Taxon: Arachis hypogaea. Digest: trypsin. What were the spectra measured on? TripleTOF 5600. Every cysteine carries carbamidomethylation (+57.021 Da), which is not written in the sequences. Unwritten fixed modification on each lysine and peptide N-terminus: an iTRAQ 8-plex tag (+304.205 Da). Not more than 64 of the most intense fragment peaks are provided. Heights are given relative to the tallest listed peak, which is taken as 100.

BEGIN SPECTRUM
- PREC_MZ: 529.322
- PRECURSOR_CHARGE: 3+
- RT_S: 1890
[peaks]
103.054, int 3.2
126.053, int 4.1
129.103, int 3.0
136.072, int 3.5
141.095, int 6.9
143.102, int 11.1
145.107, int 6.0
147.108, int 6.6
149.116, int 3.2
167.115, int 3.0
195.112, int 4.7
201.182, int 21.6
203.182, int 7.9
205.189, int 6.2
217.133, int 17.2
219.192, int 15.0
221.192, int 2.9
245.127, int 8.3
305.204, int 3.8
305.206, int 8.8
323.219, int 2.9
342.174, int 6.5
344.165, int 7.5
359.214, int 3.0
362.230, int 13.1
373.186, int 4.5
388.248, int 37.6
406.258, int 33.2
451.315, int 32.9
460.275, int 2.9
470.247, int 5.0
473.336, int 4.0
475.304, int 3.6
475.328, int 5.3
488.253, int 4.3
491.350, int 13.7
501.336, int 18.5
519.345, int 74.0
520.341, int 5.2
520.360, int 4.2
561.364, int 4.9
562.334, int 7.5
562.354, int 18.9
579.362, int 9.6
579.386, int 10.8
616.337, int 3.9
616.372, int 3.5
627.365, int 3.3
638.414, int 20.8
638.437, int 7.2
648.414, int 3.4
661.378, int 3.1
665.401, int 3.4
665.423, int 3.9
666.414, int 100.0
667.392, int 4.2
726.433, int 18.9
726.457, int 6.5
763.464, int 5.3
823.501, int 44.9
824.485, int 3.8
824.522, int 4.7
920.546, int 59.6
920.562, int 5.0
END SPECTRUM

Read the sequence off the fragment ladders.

The precursor is at m/z 529.322, its charge is 3+, and its neutral mass is 1584.944 Da.

Here is the y series, read from the C-terminus and starting from water plus a proton (19.018):
y1 451.315: +432.297 = K(+304.21)
y2 579.386: +128.071 = Q
y4 823.501: +244.115 = a gap that could be F + P, or L/I + M
y5 920.546: +97.045 = P
What remains between the final y ion and the whole peptide (MH+)? 665.41 = an open gap

b ladder, read from the N-terminal end, beginning with a proton (1.007):
b1 406.258: +405.251 = T with the terminal +304.21
b2 519.345: +113.087 = L/I
b3 666.414: +147.069 = F
b4 763.464: +97.050 = P

Result: TLFP[gap 244.115]QK, incomplete where a mass is shown. Any L could be I.

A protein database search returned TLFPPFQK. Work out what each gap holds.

Gap 244.115 -> PF (244.121)
Total: 1584.949 Da calculated, 1584.944 Da from the precursor.

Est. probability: 99%
Matched peaks:
mz,ion
195.112,internal PP
217.133,internal FP-CO
245.127,internal FP
373.186,internal PFQ
406.258,b1
451.315,y1
491.350,a2
501.336,b2-H2O
519.345,b2
561.364,y2-H2O
562.354,y2-NH3
579.386,y2
638.414,a3
648.414,b3-H2O
666.414,b3
726.433,y3
763.464,b4
823.501,y4
920.546,y5